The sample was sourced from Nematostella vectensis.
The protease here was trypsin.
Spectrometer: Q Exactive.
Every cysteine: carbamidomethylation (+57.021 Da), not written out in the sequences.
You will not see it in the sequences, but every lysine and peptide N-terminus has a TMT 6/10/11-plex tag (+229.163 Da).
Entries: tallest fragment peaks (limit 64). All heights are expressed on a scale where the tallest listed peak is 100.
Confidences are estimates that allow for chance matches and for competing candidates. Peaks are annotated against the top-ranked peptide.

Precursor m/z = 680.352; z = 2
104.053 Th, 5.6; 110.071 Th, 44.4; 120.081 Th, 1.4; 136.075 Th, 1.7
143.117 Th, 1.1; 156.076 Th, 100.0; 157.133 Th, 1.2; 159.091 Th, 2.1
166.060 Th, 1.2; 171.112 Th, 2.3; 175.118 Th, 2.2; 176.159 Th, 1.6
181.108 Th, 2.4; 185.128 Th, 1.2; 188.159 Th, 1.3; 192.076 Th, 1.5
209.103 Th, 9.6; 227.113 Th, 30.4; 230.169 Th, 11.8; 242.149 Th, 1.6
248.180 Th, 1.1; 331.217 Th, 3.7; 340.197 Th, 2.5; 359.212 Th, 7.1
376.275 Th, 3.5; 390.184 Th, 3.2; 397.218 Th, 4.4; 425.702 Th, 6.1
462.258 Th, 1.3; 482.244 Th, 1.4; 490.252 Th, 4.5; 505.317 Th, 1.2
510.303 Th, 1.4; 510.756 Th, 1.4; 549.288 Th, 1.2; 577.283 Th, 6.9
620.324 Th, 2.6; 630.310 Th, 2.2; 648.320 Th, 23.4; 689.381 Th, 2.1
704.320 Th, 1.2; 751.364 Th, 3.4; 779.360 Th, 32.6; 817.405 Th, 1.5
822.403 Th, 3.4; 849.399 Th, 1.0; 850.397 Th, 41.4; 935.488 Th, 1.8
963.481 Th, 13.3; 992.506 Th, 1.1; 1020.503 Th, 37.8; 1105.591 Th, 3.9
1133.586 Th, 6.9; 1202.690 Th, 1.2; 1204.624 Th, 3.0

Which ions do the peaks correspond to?
156.076 y1, 227.113 y2, 340.197 y3, 397.218 y4, 510.303 y5, 359.212 b1, 490.252 b2, 577.283 b3, 648.320 b4, 779.360 b5, 850.397 b6, 963.481 b7, 1020.503 b8, 1133.586 b9, 1204.624 b10, 209.103 y2-H2O, 630.310 b4-H2O, 331.217 a1, 462.258 a2, 549.288 a3, 620.324 a4, 751.364 a5, 822.403 a6, 935.488 a7, 992.506 a8, 1105.591 a9, 143.117 LG-CO internal, 157.133 AL-CO internal, 171.112 LG internal, 185.128 AL internal, 242.149 ALG internal, 104.053 imm(M), 110.071 imm(H), 230.169 tag ion

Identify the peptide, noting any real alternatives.
1) EMSAMALGLAH, 99%

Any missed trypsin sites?
No missed sites.

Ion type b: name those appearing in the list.
b1, b2, b3, b4, b5, b6, b7, b8, b9 and b10.

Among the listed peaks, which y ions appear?
y1, y2, y3, y4 and y5.

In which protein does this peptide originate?
Nucleolar protein 58 (NEMVEDRAFT_v1g238448, A7RI45), residues 135 to 145.